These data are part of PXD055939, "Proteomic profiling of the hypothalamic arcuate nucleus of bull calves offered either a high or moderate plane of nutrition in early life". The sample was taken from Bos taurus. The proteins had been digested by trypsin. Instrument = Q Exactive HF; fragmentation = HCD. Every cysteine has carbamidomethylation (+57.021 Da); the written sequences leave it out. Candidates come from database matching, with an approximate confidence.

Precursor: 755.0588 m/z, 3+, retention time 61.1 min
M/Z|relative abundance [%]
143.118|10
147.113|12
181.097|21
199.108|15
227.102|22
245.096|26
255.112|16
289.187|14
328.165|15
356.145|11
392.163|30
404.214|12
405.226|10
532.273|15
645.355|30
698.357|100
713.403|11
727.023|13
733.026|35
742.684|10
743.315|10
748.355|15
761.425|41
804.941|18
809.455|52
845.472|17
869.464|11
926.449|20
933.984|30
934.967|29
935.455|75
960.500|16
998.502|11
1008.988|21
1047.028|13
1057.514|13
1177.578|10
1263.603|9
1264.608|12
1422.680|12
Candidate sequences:
* AVPEEESPPTAAFKPPPSLGNK	90%
Monoisotopic mass: 2262.1532 Da
Precursor error: +0.6 ppm
Species: Bos taurus
Measured neutral mass: 2262.155 Da
Stretches of unproven order: A1-V2, P8-K14, P15-N21
Marked peaks: y20+++ 698.357; y8 809.455; y15++ 761.425; y18++ 933.984; y16++ 804.941; y20++ 1047.028; y1 147.113; internal-PEE 356.145; y19++ 998.502; y17++ 869.464; y8++ 405.226; a2 143.118
Probably co-isolated: M[+15.9949]PFPVNHGTSSEDSLLQDAAK (3+), giving b2 245.096; y3 289.187; b3 392.163; y4 404.214; y5 532.273; y6 645.355; y8 845.472; y9 960.500; y12 1263.603